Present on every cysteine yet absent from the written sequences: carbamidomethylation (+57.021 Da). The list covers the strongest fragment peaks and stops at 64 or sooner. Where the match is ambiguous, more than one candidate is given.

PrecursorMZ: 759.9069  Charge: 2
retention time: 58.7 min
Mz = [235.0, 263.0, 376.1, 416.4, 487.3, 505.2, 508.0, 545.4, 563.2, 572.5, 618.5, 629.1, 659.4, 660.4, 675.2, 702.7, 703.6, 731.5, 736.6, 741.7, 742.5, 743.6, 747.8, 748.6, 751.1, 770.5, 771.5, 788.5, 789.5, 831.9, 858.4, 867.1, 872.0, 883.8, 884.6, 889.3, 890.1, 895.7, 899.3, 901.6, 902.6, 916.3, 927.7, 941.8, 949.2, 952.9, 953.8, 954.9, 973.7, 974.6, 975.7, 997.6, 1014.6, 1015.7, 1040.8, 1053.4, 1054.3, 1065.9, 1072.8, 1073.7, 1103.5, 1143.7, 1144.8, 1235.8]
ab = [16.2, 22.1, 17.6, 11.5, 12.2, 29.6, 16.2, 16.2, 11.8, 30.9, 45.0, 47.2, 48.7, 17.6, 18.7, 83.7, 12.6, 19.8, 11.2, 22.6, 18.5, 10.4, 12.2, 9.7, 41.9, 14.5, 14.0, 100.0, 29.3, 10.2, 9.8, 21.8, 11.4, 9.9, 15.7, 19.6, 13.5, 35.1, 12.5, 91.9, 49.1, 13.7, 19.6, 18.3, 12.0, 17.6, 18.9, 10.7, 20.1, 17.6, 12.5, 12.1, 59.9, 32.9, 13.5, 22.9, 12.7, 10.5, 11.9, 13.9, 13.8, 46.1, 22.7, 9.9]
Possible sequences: {"DFIELIENEIKR": "99%"}
PTMs: none; Monoisotopic mass: 1517.8090 Da; Mass error: -6.4 ppm; Intensity explained: 61%; Cleavages seen: 9 of 11; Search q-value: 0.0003; Taxon: Bacillus subtilis; Neutral mass: 1517.799 Da
Matched peaks:
376.1 → b3
416.4 → y3
487.3 → b4-H2O
505.2 → b4
508.0 → y8++
545.4 → y4
572.5 → y9++
618.5 → b5
629.1 → y10++
659.4 → y5
660.4 → y5 isotope
702.7 → y11++
731.5 → b6
751.1 → prec-H2O++
770.5 → y6-H2O
788.5 → y6
789.5 → y6 isotope
884.6 → y7-NH3
901.6 → y7
902.6 → y7 isotope
997.6 → y8-NH3
1014.6 → y8
1015.7 → y8 isotope
1103.5 → b9
1143.7 → y9
1144.8 → y9 isotope

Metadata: organism=Bacillus subtilis subsp. subtilis str. 168. Sample details: strain: 168 trp+; material: cells (intracellular proteins); extract: Arg-C digest; method: LTQ Orbitrap Elite, CID. Method used for fragmentation: CID. Fragment masses are of low resolution, good to about 0.5 m/z.